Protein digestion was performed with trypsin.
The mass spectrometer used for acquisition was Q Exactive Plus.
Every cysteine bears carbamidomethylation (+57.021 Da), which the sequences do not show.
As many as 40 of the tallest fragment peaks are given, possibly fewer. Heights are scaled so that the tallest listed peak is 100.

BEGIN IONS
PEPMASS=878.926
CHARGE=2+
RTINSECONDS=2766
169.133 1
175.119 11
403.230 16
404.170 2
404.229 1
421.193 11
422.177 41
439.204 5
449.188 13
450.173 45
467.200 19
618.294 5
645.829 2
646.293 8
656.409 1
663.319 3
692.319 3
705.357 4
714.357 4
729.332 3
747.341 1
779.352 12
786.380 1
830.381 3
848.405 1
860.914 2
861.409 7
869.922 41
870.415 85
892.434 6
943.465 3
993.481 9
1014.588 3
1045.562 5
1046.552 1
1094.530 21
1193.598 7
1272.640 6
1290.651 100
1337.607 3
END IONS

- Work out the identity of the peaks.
  1290.651 = y12; 870.415 = precursor-NH3(2+); 450.173 = b5-NH3; 869.922 = precursor-H2O(2+); 1094.530 = y10; 467.200 = b5; 403.230 = y3; 449.188 = b5-H2O; 779.352 = y7; 175.119 = y1; 993.481 = y9; 646.293 = b7-NH3; 1193.598 = y11; 1272.640 = y12-H2O; 892.434 = y8; 439.204 = a5; 705.357 = y13-H2O(2+); 714.357 = y13(2+); 692.319 = y6; 663.319 = b7; 645.829 = y12(2+); 747.341 = b8-NH3; 786.380 = y15(2+)

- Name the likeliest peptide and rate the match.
  QGSGHPVTTISSSDVER
Est. probability: 99%